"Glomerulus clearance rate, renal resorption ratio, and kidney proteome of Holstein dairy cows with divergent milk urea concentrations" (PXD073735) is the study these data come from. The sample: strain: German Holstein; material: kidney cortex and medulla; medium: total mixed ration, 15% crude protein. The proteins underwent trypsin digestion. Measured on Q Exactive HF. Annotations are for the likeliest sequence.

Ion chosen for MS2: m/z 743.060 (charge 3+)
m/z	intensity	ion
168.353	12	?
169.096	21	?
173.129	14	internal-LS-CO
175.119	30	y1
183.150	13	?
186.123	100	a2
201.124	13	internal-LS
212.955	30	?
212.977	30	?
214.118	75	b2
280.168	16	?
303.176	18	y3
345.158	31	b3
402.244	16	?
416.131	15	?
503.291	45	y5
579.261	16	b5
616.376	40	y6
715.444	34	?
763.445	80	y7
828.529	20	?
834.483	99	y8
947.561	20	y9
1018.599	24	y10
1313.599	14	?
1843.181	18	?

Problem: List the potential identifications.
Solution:
  NVMFSPLSVSM[+15.9949]ALAFLSLGAR [near certain, 98%]

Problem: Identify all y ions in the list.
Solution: y1, y3, y5, y6, y7, y8, y9 and y10.

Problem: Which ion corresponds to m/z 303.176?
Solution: Ion y3 is the peak at m/z 303.176: the last 3 residues (GAR), charge 1+.

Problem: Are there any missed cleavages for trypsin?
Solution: No site was missed.

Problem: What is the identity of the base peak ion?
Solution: The peak at m/z 186.123 comes from a2, that is, the first 2 residues (NV), charge 1+, minus CO.